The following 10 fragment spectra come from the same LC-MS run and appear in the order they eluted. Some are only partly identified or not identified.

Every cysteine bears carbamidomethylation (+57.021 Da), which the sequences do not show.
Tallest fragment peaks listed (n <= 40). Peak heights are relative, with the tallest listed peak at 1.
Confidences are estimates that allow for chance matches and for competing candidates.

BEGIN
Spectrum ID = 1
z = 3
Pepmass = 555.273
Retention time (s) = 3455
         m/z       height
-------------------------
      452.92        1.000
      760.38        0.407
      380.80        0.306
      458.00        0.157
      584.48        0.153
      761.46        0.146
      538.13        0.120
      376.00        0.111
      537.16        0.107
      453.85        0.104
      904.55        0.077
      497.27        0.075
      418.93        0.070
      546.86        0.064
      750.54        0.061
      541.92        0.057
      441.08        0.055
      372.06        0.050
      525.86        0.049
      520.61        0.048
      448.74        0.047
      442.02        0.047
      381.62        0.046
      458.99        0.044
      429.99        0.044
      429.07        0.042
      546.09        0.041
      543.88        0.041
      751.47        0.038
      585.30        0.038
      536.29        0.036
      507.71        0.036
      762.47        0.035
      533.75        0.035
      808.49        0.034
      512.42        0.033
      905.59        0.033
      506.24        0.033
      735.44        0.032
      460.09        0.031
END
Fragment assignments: 452.92 is y10++, 760.38 is b8, 380.80 is b8++, 458.00 is b10++, 584.48 is b13++, 761.46 is b8 isotope, 376.00 is y8++, 904.55 is y10, 750.54 is y8, 751.47 is y8 isotope, 905.59 is y10 isotope, 506.24 is b11++, 735.44 is y16++
Shortlist:
#1 GHHGDQGAPGPVGPAGPR | very likely

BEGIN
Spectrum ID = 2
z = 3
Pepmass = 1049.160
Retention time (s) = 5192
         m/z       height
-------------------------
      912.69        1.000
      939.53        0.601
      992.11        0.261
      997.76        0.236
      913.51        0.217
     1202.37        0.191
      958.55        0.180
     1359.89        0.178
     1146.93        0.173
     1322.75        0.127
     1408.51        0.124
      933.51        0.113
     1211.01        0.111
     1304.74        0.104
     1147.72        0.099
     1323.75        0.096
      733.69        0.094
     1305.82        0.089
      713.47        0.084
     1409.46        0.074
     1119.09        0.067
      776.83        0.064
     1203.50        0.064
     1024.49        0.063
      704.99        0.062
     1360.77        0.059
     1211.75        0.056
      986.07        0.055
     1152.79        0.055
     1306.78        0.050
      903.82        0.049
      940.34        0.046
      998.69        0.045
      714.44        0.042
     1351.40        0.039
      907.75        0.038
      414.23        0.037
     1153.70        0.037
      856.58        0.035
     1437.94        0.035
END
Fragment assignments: 912.69 is y19++, 939.53 is y29+++, 992.11 is y31+++, 997.76 is y21++, 958.55 is y30+++, 1359.89 is y28++, 1146.93 is y24++, 1322.75 is b14, 1408.51 is y29++ or y14, 933.51 is y29-H2O+++ or y29-NH3+++, 1211.01 is y25++, 1304.74 is b14-H2O, 1323.75 is b14 isotope, 733.69 is y15++, 1305.82 is b14-H2O isotope, 713.47 is y7, 776.83 is y16++, 1024.49 is b11, 704.99 is y14++, 714.44 is y7 isotope, 414.23 is y4
Shortlist:
#1 GDTGPP[Oxidation]GQQGLQGLP[Oxidation]GTSGPP[Oxidation]GENGKP[Oxidation]GEP[Oxidation]GPK | long shot

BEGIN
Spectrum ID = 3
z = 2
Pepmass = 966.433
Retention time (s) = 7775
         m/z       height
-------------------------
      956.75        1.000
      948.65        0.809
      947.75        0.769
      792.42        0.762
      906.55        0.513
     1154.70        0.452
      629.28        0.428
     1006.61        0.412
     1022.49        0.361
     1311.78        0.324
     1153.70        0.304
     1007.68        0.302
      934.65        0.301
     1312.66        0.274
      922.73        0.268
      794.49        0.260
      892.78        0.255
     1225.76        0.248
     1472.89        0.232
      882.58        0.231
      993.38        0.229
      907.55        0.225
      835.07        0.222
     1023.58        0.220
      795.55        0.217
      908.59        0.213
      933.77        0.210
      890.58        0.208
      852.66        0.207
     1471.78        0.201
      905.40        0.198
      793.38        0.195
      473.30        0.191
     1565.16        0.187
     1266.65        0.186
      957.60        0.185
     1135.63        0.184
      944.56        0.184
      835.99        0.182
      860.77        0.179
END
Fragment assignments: 956.75 is parent-H2O++, 792.42 is y6, 629.28 is y5, 1006.61 is y8, 1311.78 is y11, 1153.70 is y9, 1007.68 is y8 isotope, 1312.66 is y11 isotope, 1471.78 is y12, 905.40 is y7, 793.38 is y6 isotope, 473.30 is y3, 1135.63 is y9-H2O
Shortlist:
#1 ENSECSAFTLYGVYYK as its M+1 isotope | near certain

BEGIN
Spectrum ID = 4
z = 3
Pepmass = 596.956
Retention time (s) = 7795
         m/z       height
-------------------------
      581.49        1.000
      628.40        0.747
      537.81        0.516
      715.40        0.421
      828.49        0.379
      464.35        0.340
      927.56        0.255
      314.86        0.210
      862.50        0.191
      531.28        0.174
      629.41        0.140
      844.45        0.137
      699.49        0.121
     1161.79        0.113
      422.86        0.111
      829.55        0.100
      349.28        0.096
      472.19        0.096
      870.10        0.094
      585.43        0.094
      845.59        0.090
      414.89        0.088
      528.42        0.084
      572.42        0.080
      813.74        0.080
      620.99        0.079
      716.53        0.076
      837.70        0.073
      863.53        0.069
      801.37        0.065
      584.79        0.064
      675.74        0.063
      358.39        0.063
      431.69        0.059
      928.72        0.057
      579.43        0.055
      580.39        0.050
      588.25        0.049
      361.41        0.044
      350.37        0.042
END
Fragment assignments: 581.49 is b10++, 628.40 is y6, 537.81 is b9++, 715.40 is y7, 828.49 is b7, 464.35 is b8++, 927.56 is b8, 314.86 is y6++, 862.50 is y8, 531.28 is y5, 629.41 is y6 isotope, 844.45 is y8-H2O, 699.49 is b6, 1161.79 is b10, 422.86 is y8-H2O++, 829.55 is b7 isotope, 845.59 is y8-H2O isotope, 414.89 is b7++, 572.42 is b10-H2O++ or a5, 620.99 is b11-H2O++, 716.53 is y7 isotope, 863.53 is y8 isotope, 358.39 is y7++, 431.69 is y8++, 928.72 is b8 isotope
Shortlist:
#1 HFSDLVEVFSPPGSDR | very likely

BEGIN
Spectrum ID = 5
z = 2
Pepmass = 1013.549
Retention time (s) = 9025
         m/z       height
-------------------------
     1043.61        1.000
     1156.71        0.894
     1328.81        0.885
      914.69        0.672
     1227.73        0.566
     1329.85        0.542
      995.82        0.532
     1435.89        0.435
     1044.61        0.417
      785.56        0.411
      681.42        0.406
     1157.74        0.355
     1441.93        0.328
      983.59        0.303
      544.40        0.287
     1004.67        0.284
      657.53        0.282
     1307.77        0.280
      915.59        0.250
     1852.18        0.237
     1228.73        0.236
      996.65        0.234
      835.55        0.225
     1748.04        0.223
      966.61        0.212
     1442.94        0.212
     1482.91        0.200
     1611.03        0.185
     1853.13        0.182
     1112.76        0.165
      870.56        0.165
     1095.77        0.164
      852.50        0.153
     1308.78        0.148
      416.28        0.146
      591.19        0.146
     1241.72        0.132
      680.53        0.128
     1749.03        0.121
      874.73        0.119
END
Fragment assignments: 1043.61 is y8, 1156.71 is y9, 1328.81 is y11, 914.69 is y7, 1227.73 is y10, 1329.85 is y11 isotope, 1044.61 is y8 isotope, 785.56 is y6, 681.42 is b6-NH3, 1157.74 is y9 isotope, 1441.93 is y12, 983.59 is b9, 544.40 is y4, 1004.67 is parent-H2O++, 657.53 is y5, 915.59 is y7 isotope, 1852.18 is b16, 1228.73 is y10 isotope, 966.61 is b9-NH3, 1442.94 is y12 isotope, 1482.91 is b13, 1611.03 is b14, 1853.13 is b16 isotope, 1112.76 is b10, 870.56 is b8, 1095.77 is b10-NH3, 852.50 is b8-H2O, 416.28 is y3, 1241.72 is b11, 680.53 is b6-H2O
Shortlist:
#1 QIQSQITALEEQLQQIR | near certain

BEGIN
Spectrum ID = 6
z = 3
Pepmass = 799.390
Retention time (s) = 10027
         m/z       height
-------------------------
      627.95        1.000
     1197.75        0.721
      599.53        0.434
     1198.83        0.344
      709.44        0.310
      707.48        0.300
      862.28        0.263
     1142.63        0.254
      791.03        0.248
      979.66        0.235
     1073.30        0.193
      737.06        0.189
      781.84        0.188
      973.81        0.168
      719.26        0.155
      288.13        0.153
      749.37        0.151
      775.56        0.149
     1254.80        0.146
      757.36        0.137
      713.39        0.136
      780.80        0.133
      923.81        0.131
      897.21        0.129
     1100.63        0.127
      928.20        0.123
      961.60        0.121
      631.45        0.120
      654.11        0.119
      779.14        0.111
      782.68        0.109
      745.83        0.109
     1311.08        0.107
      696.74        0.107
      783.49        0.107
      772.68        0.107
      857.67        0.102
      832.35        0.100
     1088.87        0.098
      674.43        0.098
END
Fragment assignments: 627.95 is y10++, 709.44 is y11++, 862.28 is y14++, 1142.63 is b10, 979.66 is b9, 288.13 is b3, 775.56 is b7, 1254.80 is y10, 961.60 is b9-H2O, 832.35 is y6 or b8, 674.43 is b6
Shortlist:
#1 SVTCLITGFYPPDIDVEWQR | very likely

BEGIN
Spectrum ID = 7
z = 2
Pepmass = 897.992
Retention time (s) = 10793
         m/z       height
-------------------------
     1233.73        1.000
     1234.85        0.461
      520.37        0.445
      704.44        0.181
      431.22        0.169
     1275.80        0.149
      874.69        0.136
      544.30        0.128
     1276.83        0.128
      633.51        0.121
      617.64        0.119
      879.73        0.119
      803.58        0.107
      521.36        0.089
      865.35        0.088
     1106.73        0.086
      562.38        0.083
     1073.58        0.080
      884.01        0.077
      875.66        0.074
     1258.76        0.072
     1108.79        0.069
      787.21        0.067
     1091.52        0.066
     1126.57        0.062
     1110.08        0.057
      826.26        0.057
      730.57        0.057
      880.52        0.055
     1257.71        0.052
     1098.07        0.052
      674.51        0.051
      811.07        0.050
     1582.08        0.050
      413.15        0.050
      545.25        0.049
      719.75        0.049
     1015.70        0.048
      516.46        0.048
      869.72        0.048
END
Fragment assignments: 1233.73 is y11, 1234.85 is y11 isotope, 520.37 is y4, 704.44 is y6, 431.22 is b4-H2O, 1275.80 is b12, 874.69 is y8, 544.30 is b5-H2O, 1276.83 is b12 isotope, 633.51 is y5, 617.64 is y11++, 803.58 is y7, 521.36 is y4 isotope, 562.38 is b5, 1073.58 is b10-H2O, 875.66 is y8 isotope, 1258.76 is b12-NH3, 1091.52 is b10, 1257.71 is b12-H2O, 545.25 is b5-H2O isotope
Shortlist:
#1 TISFIPDFAVAIPTFR | very likely

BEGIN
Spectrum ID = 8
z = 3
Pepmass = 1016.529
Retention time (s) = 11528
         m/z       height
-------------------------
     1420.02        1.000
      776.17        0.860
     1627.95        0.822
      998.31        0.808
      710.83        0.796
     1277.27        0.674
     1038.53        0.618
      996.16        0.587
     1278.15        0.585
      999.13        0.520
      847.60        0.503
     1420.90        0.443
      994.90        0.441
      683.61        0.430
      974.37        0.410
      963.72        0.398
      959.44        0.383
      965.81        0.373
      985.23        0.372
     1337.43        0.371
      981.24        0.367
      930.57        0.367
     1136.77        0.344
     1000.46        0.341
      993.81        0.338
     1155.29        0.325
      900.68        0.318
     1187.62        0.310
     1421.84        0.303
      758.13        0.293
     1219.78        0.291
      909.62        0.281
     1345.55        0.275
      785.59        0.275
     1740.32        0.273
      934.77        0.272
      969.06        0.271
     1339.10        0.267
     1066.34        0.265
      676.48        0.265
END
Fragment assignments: no ion series assigned
Shortlist: none found

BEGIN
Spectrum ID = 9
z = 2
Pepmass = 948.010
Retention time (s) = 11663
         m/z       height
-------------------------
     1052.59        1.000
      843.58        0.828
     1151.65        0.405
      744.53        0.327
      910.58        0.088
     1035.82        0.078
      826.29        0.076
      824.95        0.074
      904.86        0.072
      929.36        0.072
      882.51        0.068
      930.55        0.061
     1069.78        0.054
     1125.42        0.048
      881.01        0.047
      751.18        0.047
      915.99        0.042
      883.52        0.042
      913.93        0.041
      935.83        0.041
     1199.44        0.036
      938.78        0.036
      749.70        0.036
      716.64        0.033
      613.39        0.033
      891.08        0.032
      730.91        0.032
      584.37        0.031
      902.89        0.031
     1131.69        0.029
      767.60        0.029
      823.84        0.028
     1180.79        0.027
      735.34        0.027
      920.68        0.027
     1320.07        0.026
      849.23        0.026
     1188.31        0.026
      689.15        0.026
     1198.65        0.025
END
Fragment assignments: 1052.59 is b10, 843.58 is y8, 1151.65 is b11, 744.53 is y7, 1069.78 is y10, 584.37 is b6, 1180.79 is y11-H2O
Shortlist:
#1 NADPGELELIVPSPAFIL | very likely

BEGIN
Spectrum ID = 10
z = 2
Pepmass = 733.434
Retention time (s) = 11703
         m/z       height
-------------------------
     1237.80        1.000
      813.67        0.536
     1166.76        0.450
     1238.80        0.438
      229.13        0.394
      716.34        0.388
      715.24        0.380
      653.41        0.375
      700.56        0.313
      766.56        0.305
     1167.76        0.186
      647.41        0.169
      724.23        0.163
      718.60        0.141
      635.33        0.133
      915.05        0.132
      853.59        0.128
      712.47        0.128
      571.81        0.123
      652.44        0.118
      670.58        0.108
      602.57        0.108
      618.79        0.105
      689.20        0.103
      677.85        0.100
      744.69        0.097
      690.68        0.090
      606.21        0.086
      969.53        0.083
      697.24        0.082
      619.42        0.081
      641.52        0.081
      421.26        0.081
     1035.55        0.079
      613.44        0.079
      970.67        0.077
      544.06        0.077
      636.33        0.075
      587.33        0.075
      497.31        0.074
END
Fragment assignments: 1237.80 is b13, 813.67 is y8, 1166.76 is b12, 1238.80 is b13 isotope, 229.13 is y2, 653.41 is b7, 700.56 is y7, 766.56 is b8, 1167.76 is b12 isotope, 853.59 is b9, 1035.55 is b11-H2O, 613.44 is y6, 497.31 is b5
Shortlist:
#1 ASPLQGVLSSLLAPL | very likely

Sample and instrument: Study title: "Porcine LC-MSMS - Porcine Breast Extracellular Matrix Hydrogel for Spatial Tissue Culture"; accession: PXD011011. Organism of origin: Sus scrofa domesticus. Breast fatty tissue homogenised, defatted, decellularised with Triton X-100 or CHAPSO plus lipase, lyophilised; ECM proteins extracted with NaCl and urea/thiourea gradient, pooled, dialysed; LC-MS/MS on LTQ Orbitrap Elite. Recorded for this sample: material: decellularized breast fatty tissue extracellular matrix. Peptides were generated by digestion with trypsin. What were the spectra measured on? LTQ Orbitrap Elite. Fragment m/z values are accurate only to about 0.5.